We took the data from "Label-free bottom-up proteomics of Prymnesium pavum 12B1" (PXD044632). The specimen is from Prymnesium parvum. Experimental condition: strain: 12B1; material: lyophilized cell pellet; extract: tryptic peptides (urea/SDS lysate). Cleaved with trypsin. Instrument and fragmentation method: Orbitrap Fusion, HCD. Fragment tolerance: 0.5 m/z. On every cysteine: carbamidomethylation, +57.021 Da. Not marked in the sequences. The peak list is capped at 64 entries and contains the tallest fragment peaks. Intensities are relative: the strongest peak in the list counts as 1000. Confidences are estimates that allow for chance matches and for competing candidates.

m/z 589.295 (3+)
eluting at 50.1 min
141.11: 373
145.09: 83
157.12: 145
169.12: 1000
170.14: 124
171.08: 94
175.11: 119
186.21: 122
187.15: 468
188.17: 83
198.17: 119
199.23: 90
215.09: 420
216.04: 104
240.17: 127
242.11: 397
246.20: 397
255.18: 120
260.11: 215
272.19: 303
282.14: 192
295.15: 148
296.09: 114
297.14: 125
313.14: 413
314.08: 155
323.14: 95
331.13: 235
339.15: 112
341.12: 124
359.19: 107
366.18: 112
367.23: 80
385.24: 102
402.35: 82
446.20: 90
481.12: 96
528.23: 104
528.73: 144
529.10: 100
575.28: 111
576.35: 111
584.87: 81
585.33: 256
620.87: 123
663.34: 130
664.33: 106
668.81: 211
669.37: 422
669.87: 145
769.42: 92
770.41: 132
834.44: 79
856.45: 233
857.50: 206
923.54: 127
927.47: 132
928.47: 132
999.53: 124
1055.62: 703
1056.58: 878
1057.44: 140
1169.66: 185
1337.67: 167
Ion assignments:
* 175.11 = y1+
* 246.20 = y2+
* 575.28 = y5+
* 769.42 = y7+
* 856.45 = y8+
* 927.47 = y9+
* 1055.62 = y11+
* 528.73 = y11++
* 584.87 = y12++
* 668.81 = y14++
* 215.09 = b2+
* 272.19 = b3+
* 359.19 = b4+
* 157.12 = y1-H2O+
* 341.12 = b4-H2O+
* 187.15 = a2+
First choice: VDGSAPAIGAASGHSLEAR, 99%
Modifications: none | Chemical formula: C73H120N24O27 | Matched intensity: 30% | Protein: LOV domain-containing protein (AB1Y20_009768, A0AB34K2J2) | Species: Prymnesium parvum